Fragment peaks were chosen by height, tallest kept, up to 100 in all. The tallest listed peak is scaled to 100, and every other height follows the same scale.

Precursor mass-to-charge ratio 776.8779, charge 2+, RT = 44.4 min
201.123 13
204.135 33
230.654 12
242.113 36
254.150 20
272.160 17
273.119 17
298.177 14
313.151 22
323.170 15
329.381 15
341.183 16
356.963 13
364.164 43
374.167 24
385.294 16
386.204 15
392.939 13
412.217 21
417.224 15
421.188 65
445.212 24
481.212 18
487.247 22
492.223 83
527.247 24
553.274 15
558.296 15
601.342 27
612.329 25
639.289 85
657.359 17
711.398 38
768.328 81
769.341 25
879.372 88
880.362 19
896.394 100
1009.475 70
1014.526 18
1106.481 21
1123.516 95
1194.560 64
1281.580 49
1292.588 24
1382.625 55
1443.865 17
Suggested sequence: none found
Measured neutral mass: 1551.741 Da

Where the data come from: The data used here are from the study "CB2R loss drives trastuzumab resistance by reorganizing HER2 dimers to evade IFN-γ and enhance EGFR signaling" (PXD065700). Sample origin: Homo sapiens. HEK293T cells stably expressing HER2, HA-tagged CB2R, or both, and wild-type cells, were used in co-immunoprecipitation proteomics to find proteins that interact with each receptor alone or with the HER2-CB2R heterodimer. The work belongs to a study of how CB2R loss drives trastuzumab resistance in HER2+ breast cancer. The sample: strain: HEK293T; material: cells; genotype: HER2 overexpression. Proteolysis: trypsin. Instrument: Q Exactive, HCD.